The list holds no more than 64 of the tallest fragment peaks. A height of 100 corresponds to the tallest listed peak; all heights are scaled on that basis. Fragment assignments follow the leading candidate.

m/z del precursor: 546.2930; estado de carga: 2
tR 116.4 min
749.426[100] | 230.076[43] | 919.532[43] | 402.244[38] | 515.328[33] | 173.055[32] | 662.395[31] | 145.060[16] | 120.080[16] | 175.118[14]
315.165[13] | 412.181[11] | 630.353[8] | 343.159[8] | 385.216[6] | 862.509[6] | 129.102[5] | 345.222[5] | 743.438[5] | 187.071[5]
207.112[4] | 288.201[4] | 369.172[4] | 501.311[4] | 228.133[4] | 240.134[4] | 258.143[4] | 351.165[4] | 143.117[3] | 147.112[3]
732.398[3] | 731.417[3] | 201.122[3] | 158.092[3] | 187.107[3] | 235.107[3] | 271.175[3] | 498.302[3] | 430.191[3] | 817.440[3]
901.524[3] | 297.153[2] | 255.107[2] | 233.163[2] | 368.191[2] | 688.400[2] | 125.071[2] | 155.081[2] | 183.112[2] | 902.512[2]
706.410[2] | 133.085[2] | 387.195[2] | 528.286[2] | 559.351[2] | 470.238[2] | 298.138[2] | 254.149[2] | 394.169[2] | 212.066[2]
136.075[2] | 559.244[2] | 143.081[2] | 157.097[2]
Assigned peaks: {"175.118": "y1", "288.201": "y2", "345.222": "y3", "402.244": "y4", "515.328": "y5", "662.395": "y6", "749.426": "y7", "862.509": "y8", "919.532": "y9", "173.055": "b1", "230.076": "b2", "343.159": "b3", "430.191": "b4", "158.092": "y1-NH3", "271.175": "y2-NH3", "385.216": "y4-NH3", "498.302": "y5-NH3", "731.417": "y7-H2O", "732.398": "y7-NH3", "901.524": "y9-H2O", "902.512": "y9-NH3", "212.066": "b2-H2O", "412.181": "b4-H2O", "559.244": "b5-H2O", "145.060": "a1", "315.165": "a3", "183.112": "int LS-H2O", "201.122": "int LS", "207.112": "int SF-CO", "228.133": "int LGG", "235.107": "int SF", "240.134": "int GLS-H2O", "258.143": "int GLS", "120.080": "Imm-F"}
What it could be:
- [Carbamyl]-EGLSFLGGLR: very strong, 99%
Modifications: carbamylation on the N-terminus
Chemical formula: C48H78N14O15
Calculated mass: 1090.5771 Da
Precursor mass error: -5.2 ppm
Bonds covered: 9 of 9
Protein: Rab11 family-interacting protein 1 (RAB11FIP1, Q6WKZ4)
Precursor neutral mass: 1090.571 Da
Residues the ladder does not order: none

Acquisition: The sample under study is from Homo sapiens. The sample: run type: fraction series; strain: HEK293; material: cells; dose: 1 mg peptide; fraction: 01. Peptides were generated by digestion with trypsin. Fragment ions were generated by HCD.